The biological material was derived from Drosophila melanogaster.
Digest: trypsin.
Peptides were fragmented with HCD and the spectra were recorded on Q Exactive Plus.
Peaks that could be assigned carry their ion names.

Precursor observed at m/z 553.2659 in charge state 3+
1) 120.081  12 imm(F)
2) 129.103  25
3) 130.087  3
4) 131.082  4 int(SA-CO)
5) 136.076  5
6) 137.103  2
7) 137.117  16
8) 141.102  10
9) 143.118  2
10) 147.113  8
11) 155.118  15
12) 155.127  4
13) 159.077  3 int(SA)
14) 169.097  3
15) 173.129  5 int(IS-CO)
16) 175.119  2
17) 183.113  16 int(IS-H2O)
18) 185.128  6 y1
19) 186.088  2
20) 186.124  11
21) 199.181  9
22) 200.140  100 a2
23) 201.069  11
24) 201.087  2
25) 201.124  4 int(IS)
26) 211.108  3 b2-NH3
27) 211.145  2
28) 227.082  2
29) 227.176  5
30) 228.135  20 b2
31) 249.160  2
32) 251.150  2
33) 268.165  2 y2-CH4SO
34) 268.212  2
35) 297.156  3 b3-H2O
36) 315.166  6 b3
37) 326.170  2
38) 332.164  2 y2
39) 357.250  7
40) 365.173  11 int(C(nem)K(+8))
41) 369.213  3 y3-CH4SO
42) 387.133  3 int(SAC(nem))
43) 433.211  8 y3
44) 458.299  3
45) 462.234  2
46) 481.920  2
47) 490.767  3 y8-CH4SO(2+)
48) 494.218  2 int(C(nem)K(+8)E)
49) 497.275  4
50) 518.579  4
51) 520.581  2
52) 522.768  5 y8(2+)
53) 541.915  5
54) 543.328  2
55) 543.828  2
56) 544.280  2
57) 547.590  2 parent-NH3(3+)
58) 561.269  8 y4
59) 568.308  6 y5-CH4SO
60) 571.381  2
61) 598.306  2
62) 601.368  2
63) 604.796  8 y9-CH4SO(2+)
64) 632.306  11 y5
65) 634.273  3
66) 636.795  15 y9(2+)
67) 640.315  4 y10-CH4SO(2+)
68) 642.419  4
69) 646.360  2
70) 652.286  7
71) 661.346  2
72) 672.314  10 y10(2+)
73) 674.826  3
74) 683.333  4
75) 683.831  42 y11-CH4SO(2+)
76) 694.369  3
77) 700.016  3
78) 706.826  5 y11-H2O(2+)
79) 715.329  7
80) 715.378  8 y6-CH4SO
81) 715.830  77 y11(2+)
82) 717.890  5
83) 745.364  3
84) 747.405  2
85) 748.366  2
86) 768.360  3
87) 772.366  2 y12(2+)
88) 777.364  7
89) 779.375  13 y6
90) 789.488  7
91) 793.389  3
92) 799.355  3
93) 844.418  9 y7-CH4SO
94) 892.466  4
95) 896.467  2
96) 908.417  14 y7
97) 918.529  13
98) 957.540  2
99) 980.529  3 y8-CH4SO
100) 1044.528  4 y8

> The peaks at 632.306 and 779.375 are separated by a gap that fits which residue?
gap=147.069; residue=phenylalanine (F); residue mass=147.068

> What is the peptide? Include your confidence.
  NISAC(nem)K(+8)EFAQTM(ox)R(+10) - 99%

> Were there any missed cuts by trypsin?
No site was missed.

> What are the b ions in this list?
b2 and b3.